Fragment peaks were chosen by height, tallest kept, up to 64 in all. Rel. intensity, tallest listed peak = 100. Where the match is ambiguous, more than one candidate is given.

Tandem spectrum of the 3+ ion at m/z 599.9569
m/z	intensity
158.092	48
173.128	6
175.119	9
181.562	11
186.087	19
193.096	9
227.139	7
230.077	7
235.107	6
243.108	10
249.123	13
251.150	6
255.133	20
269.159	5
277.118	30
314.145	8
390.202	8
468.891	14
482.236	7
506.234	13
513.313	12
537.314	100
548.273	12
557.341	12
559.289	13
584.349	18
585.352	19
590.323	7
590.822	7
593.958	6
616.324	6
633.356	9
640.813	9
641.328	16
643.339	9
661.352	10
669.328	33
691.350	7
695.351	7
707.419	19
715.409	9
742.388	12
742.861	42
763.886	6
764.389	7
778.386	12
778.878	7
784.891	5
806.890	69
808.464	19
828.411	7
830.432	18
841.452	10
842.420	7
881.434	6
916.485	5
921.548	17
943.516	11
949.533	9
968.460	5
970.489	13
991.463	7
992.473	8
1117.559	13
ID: [Carbamidomethyl]-GAGAFGYFEVTHDITR (favoured)
Observed mass: 1796.849 Da
Assigned peaks: 175.12 -> y1 | 641.33 -> y5 | 742.39 -> y6 | 841.45 -> y7 | 970.49 -> y8 | 1117.56 -> y9 | 559.29 -> y9 2+ | 640.81 -> y10 2+ | 669.33 -> y11 2+ | 742.86 -> y12 2+ | 778.39 -> y13 2+ | 806.89 -> y14 2+ | 842.42 -> y15 2+ | 186.09 -> b2 | 243.11 -> b3 | 314.15 -> b4 | 158.09 -> a2 | 593.96 -> precursor-H2O 3+

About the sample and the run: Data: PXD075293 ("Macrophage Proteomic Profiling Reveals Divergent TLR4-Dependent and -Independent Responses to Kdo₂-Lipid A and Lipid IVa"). Species of origin: Mus musculus. Sample conditions: strain: immortalized bone-marrow-derived macrophages (iBMDM); material: cells; genotype: wild type; treatment: Pam3CSK4 priming then transfected Kdo2-lipid A (double stimulation); time: 6 h priming then 24 h transfection. Proteins were proteolysed with trypsin. Instrument: LTQ Orbitrap Elite; fragmentation: HCD.